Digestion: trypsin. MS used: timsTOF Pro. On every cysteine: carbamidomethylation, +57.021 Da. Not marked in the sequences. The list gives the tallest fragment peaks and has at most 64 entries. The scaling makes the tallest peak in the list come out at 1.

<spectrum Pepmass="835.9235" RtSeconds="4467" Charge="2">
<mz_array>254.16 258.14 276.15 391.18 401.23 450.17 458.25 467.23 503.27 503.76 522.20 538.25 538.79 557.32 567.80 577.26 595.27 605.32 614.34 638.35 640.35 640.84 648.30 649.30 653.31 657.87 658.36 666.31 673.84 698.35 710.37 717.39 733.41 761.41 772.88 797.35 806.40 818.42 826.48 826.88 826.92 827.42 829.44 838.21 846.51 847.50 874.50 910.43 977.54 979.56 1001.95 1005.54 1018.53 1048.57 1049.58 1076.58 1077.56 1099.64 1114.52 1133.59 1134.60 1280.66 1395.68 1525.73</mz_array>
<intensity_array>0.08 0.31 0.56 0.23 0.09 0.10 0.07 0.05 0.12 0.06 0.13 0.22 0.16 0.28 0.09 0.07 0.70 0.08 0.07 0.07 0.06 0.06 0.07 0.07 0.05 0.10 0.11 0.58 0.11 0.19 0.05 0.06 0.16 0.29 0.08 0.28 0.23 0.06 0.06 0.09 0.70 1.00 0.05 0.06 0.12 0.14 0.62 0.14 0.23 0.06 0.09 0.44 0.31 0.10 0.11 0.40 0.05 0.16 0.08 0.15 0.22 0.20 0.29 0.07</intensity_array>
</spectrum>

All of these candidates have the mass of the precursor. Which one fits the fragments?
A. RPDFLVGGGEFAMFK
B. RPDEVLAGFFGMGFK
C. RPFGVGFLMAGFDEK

(C)
Matched b and y fragment ions: 1 for A, 2 for B and 24 for C.

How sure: confident, 99%
Peak labels: 276.15 y_2, 391.18 y_3, 538.25 y_4, 595.27 y_5, 666.31 y_6, 797.35 y_7, 910.43 y_8, 1114.52 y_10, 254.16 b_2, 401.23 b_3, 458.25 b_4, 557.32 b_5, 614.34 b_6, 761.41 b_7, 874.50 b_8, 1005.54 b_9, 503.27 b_9^2, 1076.58 b_10, 538.79 b_10^2, 1133.59 b_11, 1280.66 b_12, 640.84 b_12^2, 1395.68 b_13, 698.35 b_13^2, 258.14 y_2-H2O, 577.26 y_5-H2O, 648.30 y_6-H2O, 733.41 a_7, 977.54 a_9, 1048.57 a_10, 826.92 p-H2O^2, 827.42 p-NH3^2, 1049.58 a_10 M+1